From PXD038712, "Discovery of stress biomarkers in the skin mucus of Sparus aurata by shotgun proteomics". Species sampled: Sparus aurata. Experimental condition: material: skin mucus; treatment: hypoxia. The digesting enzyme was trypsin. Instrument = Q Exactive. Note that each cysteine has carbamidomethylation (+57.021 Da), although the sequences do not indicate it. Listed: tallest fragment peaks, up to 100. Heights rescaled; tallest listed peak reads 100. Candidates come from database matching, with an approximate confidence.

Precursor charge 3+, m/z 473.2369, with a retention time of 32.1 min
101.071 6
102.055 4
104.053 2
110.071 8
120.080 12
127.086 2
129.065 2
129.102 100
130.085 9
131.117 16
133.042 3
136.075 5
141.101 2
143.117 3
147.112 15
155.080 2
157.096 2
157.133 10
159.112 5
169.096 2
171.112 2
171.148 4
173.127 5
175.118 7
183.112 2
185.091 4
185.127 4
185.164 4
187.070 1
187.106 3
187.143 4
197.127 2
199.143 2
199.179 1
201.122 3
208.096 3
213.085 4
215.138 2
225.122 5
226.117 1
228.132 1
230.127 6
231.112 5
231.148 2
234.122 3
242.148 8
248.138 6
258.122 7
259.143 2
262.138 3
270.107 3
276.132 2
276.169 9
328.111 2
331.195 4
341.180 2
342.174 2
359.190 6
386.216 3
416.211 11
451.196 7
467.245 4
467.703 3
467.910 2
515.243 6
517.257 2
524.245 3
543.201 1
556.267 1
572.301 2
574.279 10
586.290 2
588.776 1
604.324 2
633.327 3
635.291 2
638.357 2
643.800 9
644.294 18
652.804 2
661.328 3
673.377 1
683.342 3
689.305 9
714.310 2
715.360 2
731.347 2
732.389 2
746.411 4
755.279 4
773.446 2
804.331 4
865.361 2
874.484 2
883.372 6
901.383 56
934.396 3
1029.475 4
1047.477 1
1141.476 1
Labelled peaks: Imm-Q at 101.071, Imm-F at 120.080, y1-H2O at 129.102, y1-NH3 at 130.085, y1 at 147.112, b2-NH3 at 225.122, b2 at 242.148, y2 at 262.138, int. GPD at 270.107, int. PDD at 328.111, y3-H2O at 341.180, y3 at 359.190, y4 at 416.211, y9++ at 451.196, y10++ at 515.243, y5 at 517.257, int. PDDGTG at 543.201, y6-H2O at 556.267, y6 at 574.279, y11++ at 588.776, y12-H2O++ at 643.800, y12-NH3++ at 644.294, y12++ at 652.804, y7 at 689.305, y8 at 804.331, y9-H2O at 883.372, y9 at 901.383, y10 at 1029.475
Leading candidate: IQFKPDDGTGPDK
Posterior probability: 99%
Modified residues: none
Matched intensity: 58%
Bond coverage: 12 of 12
Protein match: KH-type splicing regulatory protein (KHSRP, A0A671TKQ4)
Organism: Sparus aurata